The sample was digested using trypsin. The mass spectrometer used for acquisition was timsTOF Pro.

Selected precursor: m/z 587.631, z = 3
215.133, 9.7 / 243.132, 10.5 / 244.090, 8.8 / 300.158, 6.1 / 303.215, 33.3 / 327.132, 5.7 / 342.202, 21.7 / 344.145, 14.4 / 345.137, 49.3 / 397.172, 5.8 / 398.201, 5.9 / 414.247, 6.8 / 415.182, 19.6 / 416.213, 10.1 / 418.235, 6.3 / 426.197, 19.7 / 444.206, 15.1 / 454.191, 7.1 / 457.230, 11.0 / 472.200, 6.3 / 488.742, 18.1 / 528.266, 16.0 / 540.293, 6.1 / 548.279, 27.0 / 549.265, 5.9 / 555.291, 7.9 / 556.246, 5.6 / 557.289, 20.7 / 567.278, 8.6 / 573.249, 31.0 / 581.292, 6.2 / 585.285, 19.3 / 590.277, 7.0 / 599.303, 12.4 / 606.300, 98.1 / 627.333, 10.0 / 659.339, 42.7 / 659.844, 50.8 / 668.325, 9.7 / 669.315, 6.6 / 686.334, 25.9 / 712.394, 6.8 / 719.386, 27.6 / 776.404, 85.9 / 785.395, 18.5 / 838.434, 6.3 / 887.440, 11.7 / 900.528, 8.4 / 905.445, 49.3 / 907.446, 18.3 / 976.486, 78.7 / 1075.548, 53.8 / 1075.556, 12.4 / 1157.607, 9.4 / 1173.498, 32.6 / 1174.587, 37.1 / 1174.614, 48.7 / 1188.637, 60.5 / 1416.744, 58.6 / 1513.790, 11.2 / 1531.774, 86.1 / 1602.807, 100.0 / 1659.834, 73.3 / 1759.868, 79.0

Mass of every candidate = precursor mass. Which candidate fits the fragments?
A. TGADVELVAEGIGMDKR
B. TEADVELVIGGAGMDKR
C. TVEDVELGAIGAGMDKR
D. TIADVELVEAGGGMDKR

Result: A, TGADVELVAEGIGMDKR. Count of matched b and y ions: 20 for A, 4 for B, 4 for C and 4 for D.

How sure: 0.99
Peak assignments: 243.132: internal EL | 244.090: internal GAD | 303.215: y2 | 327.132: b4-H2O | 342.202: internal VEL | 344.145: internal DVE | 345.137: b4 | 415.182: internal ADVE | 416.213: a5 | 418.235: y3 | 426.197: b5-H2O | 444.206: b5 | 457.230: internal DVEL | 488.742: y9++ | 573.249: b6 | 606.300: y5 | 659.339: y12++ | 659.844: y12++ isotope | 668.325: b7-H2O | 686.334: b7 | 719.386: y6 | 776.404: y7 | 785.395: b8 | 838.434: b9-H2O | 887.440: y8-H2O | 905.445: y8 | 976.486: y9 | 1075.556: y10 | 1188.637: y11 | 1416.744: y13 | 1531.774: y14 | 1602.807: y15 | 1659.834: y16